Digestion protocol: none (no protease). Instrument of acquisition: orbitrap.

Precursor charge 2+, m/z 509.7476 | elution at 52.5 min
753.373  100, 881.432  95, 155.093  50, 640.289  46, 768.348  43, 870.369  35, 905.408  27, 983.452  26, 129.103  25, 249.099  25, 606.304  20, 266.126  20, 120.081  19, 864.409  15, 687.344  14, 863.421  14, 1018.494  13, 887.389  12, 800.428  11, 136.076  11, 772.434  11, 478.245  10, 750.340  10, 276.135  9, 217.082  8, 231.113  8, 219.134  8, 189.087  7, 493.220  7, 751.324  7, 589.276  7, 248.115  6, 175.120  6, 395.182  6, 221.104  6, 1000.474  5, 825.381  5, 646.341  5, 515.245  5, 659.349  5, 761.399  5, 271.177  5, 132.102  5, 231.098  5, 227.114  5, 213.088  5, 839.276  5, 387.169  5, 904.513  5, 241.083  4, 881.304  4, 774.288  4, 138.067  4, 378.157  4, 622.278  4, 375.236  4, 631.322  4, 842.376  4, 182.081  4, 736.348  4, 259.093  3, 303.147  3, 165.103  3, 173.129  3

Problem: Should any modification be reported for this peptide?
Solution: The answer is no.

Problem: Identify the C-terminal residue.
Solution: Leucine or isoleucine (L/I)

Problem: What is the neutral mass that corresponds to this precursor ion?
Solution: Neutral mass: 1017.481 Da; formula: (m/z − 1.00728) × 2.

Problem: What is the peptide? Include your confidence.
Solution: HQFQCSRL, confident

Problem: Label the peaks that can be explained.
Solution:
  120.081 immonium F
  132.102 y1
  231.113 y4-17^2
  248.115 b2-18
  249.099 b2-17
  266.126 b2
  271.177 y2-17
  276.135 int(QF)
  375.236 y3
  395.182 b3-18
  478.245 y4
  589.276 y5-17
  606.304 y5
  736.348 y6-17
  753.373 y6
  863.421 y7-18
  864.409 y7-17
  870.369 b7-17
  881.432 y7
  887.389 b7
  1018.494 parent